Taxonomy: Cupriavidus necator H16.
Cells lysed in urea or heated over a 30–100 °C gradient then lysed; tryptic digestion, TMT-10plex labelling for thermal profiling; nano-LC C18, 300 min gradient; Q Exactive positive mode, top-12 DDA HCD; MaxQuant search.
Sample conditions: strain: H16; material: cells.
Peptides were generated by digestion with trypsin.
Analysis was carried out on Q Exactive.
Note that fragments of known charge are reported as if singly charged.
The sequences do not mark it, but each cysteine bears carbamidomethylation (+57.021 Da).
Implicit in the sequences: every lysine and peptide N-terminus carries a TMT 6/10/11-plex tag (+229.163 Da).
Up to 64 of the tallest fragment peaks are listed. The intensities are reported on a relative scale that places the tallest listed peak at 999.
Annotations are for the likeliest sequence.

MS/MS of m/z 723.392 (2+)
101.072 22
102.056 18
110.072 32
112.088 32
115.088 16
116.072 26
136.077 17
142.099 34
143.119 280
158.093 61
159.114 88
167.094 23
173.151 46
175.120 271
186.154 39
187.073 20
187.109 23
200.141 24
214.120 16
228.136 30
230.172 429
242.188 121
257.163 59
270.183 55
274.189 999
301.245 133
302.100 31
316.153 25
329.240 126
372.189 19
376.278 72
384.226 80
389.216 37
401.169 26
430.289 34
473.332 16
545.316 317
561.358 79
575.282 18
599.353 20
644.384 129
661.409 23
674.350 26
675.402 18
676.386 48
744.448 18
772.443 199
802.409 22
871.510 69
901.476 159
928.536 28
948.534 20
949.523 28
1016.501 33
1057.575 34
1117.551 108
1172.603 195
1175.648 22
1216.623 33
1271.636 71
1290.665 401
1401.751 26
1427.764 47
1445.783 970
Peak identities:
274.189,y2
1445.783,prec
230.172,tag ion
545.316,b3
175.120,y1
772.443,b5
1172.603,b9
901.476,y8
301.245,a1
644.384,b4
329.240,b1
1117.551,y10
384.226,int VQVG
871.510,b6
158.093,y1-NH3
257.163,y2-NH3
389.216,y3
430.289,b2
1057.575,b8
1016.501,y9
112.088,R-NH3 immonium
302.100,int GED
228.136,int VQ
928.536,b7
401.169,int VGED
674.350,y6
316.153,int TDV
200.141,int VQ-CO
101.072,Q immonium
802.409,y7
187.073,int GE
372.189,y3-NH3
744.448,a5
575.282,y5
102.056,E immonium
Candidate sequences:
1. VTDVQVGEDVR (confidence 99%)
Modifications: only the fixed ones | Molecular formula: C58[13C]4H105N16[15N]O22 | From protein: DUF5666 domain-containing protein (H16_A2157, Q0K9R7) | Residues: 67-77 | Species: Cupriavidus necator | Measured neutral mass: 1444.769 Da | Residues whose order the peaks leave open: none